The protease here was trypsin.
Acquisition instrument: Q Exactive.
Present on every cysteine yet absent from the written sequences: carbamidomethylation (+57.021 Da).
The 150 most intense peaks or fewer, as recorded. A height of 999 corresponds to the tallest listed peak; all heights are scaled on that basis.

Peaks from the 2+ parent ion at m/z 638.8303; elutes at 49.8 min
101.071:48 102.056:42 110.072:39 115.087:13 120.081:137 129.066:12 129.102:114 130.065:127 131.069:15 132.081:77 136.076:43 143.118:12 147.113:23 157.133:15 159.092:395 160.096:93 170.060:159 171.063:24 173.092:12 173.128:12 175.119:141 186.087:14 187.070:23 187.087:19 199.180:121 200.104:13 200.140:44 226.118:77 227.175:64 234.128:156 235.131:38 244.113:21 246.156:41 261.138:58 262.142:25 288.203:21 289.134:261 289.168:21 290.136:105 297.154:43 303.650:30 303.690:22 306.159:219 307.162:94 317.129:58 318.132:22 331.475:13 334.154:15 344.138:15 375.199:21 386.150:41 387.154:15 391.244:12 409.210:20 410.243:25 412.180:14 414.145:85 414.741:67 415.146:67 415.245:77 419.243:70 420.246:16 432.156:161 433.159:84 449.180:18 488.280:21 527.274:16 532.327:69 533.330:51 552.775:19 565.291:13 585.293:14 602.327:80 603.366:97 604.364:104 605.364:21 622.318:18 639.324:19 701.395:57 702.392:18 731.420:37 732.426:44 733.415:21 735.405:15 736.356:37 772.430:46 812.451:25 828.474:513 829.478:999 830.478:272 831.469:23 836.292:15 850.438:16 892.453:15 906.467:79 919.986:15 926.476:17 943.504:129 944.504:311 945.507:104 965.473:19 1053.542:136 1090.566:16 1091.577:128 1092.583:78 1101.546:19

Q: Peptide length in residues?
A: It has 10 residues.

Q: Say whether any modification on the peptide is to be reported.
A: No modification to report.

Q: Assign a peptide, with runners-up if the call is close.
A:
1. WFDPQAIMLR (0.99)

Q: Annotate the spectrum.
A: 175.119 y1 | 288.203 y2 | 419.243 y3 | 532.327 y4 | 603.366 y5 | 731.420 y6 | 828.474 y7 | 414.741 y7^2 | 943.504 y8 | 1090.566 y9 | 334.154 b2 | 449.180 b3 | 926.476 y8-NH3 | 306.159 a2 | 297.154 int. PQA | 412.180 int. DPQA | 101.071 Q immonium | 120.081 F immonium | 159.092 W immonium | 160.096 W immonium iso1 | 307.162 a2 iso1 | 420.246 y3 iso1 | 533.330 y4 iso1

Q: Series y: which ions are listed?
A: y1, y2, y3, y4, y5, y6, y7, y8 and y9.